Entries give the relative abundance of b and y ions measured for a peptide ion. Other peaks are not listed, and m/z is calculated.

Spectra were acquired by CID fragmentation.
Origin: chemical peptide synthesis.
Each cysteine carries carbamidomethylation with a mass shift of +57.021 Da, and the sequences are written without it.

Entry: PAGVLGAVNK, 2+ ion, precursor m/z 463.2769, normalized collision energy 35
828.494[260] (y9)
779.441[40] (b9)
757.457[919] (y8)
700.435[70] (y7)
665.398[100] (b8)
601.367[999] (y6)
566.330[80] (b7)
495.293[30] (b6)
488.283[629] (y5)
438.271[350] (b5)
431.261[60] (y4)
360.224[50] (y3)
325.187[500] (b4)
261.156[80] (y2)
226.119[200] (b3)
169.097[200] (b2)
147.113[20] (y1)

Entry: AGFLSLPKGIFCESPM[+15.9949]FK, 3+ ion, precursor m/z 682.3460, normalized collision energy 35
1131.656[30] (b11)
1061.443[30] (y8)
987.497[10] (y17^2)
984.588[80] (b10)
958.986[20] (y16^2)
949.963[30] (b17^2)
914.375[80] (y7)
885.452[310] (y15^2)
876.428[50] (b16^2)
871.504[20] (b9)
828.910[999] (y14^2)
785.394[250] (y13^2)
754.344[160] (y6)
728.852[669] (y12^2)
710.868[60] (b13^2)
646.347[50] (b12^2)
625.301[130] (y5)
616.278[30] (y10^2)
589.334[140] (b6)
587.767[20] (y9^2)
566.332[70] (b11^2)
538.269[70] (y4)
531.225[140] (y8^2)
492.797[30] (b10^2)
476.250[50] (b5)
457.691[170] (y7^2)
441.217[10] (y3)
389.218[100] (b4)
294.181[10] (y2)
276.134[110] (b3)

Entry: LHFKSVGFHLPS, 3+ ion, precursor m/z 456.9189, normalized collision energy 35
916.504[130] (b8)
843.436[20] (y8)
769.436[30] (b7)
712.414[30] (b6)
657.336[150] (y6)
632.353[40] (b11^2)
628.333[110] (y11^2)
613.346[10] (b5)
600.314[50] (y5)
583.827[999] (b10^2)
559.803[280] (y10^2)
527.285[340] (b9^2)
526.314[40] (b4)
486.269[20] (y9^2)
422.222[120] (y8^2)
398.219[70] (b3)
385.221[30] (b7^2)
378.706[30] (y7^2)
356.711[50] (b6^2)
329.171[10] (y6^2)
316.187[30] (y3)
300.661[10] (y5^2)
251.150[190] (b2)
203.103[310] (y2)
199.613[30] (b3^2)

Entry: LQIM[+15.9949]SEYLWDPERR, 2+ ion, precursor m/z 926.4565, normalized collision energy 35
1295.598[303] (b10)
1180.571[91] (b9)
1134.569[61] (y8)
994.491[91] (b8)
881.407[91] (b7)
858.422[30] (y6)
672.342[30] (y5)
557.315[999] (y4)
331.220[61] (y2)

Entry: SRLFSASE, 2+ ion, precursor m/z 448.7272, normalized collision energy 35
749.394[929] (b7)
662.362[999] (b6)
653.314[130] (y6)
591.325[200] (b5)
540.230[60] (y5)
504.293[470] (b4)
405.211[30] (y7^2)
393.162[340] (y4)
375.201[260] (b7^2)
357.224[160] (b3)
331.685[30] (b6^2)
306.130[110] (y3)
244.140[80] (b2)
235.092[749] (y2)
148.060[300] (y1)

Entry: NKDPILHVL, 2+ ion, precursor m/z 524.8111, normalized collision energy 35
934.572[40] (y8)
917.520[70] (b8)
818.452[100] (b7)
806.477[340] (y7)
691.450[529] (y6)
681.393[130] (b6)
594.397[20] (y5)
568.309[40] (b5)
481.313[140] (y4)
467.790[180] (y8^2)
459.264[999] (b8^2)
409.730[470] (b7^2)
403.742[60] (y7^2)
368.229[130] (y3)
358.172[290] (b3)
346.229[20] (y6^2)
341.200[80] (b6^2)
243.145[150] (b2)
231.170[60] (y2)
228.116[30] (b4^2)